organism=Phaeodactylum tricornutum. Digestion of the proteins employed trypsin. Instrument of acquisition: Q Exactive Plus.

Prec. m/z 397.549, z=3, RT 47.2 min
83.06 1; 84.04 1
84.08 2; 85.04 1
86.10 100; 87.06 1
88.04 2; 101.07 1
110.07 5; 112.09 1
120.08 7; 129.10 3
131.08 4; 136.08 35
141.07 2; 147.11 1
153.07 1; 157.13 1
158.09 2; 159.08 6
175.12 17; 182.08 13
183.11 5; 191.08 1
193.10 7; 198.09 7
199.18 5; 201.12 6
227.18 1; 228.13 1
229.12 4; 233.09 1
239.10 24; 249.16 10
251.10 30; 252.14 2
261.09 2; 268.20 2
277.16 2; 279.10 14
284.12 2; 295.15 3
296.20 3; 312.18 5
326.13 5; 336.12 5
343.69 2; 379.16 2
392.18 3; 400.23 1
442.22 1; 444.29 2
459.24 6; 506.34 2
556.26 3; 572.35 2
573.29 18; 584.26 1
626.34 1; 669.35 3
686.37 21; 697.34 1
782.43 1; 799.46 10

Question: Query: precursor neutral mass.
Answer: Subtract 1.00728 from the m/z and multiply the result by 3: 1189.625 Da.

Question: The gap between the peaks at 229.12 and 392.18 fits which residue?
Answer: Here the gap is 163.06, a match for tyrosine (Y) with its residue mass of 163.06.

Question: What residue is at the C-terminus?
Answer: R = arginine.

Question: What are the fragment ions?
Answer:
86.10,L/I immonium
87.06,N immonium
88.04,D immonium
110.07,H immonium
112.09,R-17 immonium
120.08,F immonium
136.08,Y immonium
158.09,y1-17
175.12,y1
199.18,LL-28 internal
201.12,a2
227.18,LL internal
228.13,LN internal
229.12,b2
249.16,YL-28 internal
251.10,DY-28 internal
277.16,YL internal
279.10,DY internal
295.15,y2-17
312.18,y2
343.69,y5^2+
392.18,b3
400.23,y6^2+
442.22,y3-17
459.24,y3
556.26,y4-17
573.29,y4
669.35,y5-17
686.37,y5
782.43,y6-17
799.46,y6

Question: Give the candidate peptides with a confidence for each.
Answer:
  IDYLLNFHR	almost certain, 99%

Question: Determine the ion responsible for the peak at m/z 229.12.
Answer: The ion observed at m/z 229.12 is b2. It represents the first 2 residues (ID), charge 1+.